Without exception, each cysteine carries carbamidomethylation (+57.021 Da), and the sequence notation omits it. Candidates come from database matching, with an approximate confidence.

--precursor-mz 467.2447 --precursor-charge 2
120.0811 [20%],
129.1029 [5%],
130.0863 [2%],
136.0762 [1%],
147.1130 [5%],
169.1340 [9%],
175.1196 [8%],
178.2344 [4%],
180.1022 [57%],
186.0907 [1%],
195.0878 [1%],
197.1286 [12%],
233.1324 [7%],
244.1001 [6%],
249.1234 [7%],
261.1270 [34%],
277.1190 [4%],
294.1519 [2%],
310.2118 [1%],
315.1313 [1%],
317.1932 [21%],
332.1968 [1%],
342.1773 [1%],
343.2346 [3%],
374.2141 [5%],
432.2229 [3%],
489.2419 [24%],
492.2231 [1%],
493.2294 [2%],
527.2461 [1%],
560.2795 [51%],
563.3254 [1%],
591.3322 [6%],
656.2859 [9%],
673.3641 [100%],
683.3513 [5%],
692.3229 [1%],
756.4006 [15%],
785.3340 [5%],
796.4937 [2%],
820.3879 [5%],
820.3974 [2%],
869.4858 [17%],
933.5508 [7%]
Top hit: LM(ox)LAGDAAR [high]
Formula: C38H68N12O13S
Error: -0.1 ppm
Intensity explained: 59%
Cleavages seen: 7 of 8
Source protein: Acetyl-CoA carboxylase isoform X1 (LOC113498903, A0A7E5W2N9)
Fragment assignments: y1 175.1196; b2-CH4SO 197.1286; a2 233.1324; b2 261.1270; b3-CH4SO 310.2118; AGDA internal 315.1313; y3 317.1932; b3 374.2141; y4 432.2229; y5 489.2419; y6 560.2795; y7 673.3641; y8-CH4SO 756.4006; y8 820.3974

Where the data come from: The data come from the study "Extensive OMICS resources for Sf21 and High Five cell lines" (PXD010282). Species in the dataset: Spodoptera frugiperda and Trichoplusia ni. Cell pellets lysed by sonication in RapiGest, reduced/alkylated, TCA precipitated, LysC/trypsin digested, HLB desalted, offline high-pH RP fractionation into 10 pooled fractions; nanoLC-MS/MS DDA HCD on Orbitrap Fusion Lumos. Conditions of this sample: strain: High Five; material: cells; extract: tryptic peptides, high pH reversed-phase prefractionated; method: MaxQuant Andromeda peak list, HCD FTMS. Peptides were produced with trypsin as the protease. Fragment peaks have been charge-reduced to 1+ wherever their charge could be determined.